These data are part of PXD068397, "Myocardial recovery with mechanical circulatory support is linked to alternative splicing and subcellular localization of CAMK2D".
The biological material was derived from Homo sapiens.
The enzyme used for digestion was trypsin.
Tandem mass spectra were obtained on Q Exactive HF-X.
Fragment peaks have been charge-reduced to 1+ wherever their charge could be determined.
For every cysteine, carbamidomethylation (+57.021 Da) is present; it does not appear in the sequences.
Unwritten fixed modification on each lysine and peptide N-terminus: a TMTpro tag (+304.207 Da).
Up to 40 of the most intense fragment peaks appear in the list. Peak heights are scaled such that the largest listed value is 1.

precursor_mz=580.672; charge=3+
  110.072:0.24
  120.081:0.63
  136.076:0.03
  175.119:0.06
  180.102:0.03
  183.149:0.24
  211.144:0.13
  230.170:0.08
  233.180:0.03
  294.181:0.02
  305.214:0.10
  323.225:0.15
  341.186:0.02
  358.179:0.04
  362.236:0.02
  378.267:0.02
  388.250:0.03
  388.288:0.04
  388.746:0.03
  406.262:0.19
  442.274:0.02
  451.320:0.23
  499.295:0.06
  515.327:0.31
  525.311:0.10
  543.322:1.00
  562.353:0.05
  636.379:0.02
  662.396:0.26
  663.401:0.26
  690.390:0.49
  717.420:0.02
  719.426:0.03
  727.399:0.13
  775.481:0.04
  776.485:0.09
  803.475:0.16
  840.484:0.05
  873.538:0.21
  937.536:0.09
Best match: THFLPLM(+15.99)EK
Posterior probability: 99%
Mods: oxidation on M7
Explained intensity: 88%
Bond coverage: 7 of 8
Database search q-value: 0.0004
Protein match: Ryanodine receptor 2 (RYR2, Q92736)
Residues: 3317-3325
Neutral mass: 1738.994 Da
Order not fixed by the main ion series: M7-E8
What each peak is:
  110.072:0.24 <imm H>
  120.081:0.63 <imm F>
  136.076:0.03 <none>
  175.119:0.06 <none>
  180.102:0.03 <none>
  183.149:0.24 <internal LP-CO>
  211.144:0.13 <internal LP>
  230.170:0.08 <none>
  233.180:0.03 <none>
  294.181:0.02 <none>
  305.214:0.10 <intact tag>
  323.225:0.15 <none>
  341.186:0.02 <none>
  358.179:0.04 <internal PLM(+15.99)>
  362.236:0.02 <none>
  378.267:0.02 <a(1)>
  388.250:0.03 <none>
  388.288:0.04 <none>
  388.746:0.03 <none>
  406.262:0.19 <b(1)>
  442.274:0.02 <none>
  451.320:0.23 <y(1)>
  499.295:0.06 <none>
  515.327:0.31 <a(2)>
  525.311:0.10 <b(2)-H2O>
  543.322:1.00 <b(2)>
  562.353:0.05 <y(2)-H2O>
  636.379:0.02 <none>
  662.396:0.26 <a(3)>
  663.401:0.26 <y(3)-CH4SO>
  690.390:0.49 <b(3)>
  717.420:0.02 <none>
  719.426:0.03 <none>
  727.399:0.13 <y(3)>
  775.481:0.04 <a(4)>
  776.485:0.09 <y(4)-CH4SO>
  803.475:0.16 <b(4)>
  840.484:0.05 <y(4)>
  873.538:0.21 <y(5)-CH4SO>
  937.536:0.09 <y(5)>